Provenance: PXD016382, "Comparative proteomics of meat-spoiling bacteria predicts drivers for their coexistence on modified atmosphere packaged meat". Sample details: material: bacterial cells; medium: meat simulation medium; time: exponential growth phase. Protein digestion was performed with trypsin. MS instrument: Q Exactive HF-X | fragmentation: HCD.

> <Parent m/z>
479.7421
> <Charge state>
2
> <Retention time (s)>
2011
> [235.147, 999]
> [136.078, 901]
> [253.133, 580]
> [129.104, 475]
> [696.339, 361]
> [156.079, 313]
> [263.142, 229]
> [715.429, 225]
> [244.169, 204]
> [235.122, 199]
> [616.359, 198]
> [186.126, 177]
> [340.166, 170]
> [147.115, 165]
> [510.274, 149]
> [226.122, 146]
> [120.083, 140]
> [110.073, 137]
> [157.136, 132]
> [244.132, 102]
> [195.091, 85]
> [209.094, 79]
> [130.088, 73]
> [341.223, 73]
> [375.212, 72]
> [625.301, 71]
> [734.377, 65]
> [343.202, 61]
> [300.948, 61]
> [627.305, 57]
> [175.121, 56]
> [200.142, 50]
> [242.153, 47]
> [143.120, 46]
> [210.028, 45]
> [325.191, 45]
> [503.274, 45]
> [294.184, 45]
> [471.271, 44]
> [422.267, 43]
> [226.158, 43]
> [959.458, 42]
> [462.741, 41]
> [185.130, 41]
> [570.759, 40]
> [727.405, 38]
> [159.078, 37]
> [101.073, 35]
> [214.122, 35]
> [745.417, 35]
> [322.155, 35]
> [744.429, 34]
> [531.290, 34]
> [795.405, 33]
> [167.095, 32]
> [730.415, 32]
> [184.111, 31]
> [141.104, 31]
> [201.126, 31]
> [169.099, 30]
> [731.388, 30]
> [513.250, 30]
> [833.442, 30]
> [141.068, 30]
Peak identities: 156.079 y1, 253.133 y2, 340.166 y3, 510.274 y5, 625.301 y6, 696.339 y7, 795.405 y8, 263.142 b2, 235.122 y2-H2O, 322.155 y3-H2O, 235.147 a2, 201.126 internal IS, 110.073 immonium H, 136.078 immonium Y
Proposed sequence: YVADGISPH
How sure: high, 99%
Molecular formula: C43H63N11O14 | Theoretical neutral mass: 957.4556 Da | Precursor mass error: +14.6 ppm | Share of listed intensity explained: 53% | Bond coverage: 7 of 8 | Neutral mass: 957.470 Da | Order not shown by the fragments: G5-I6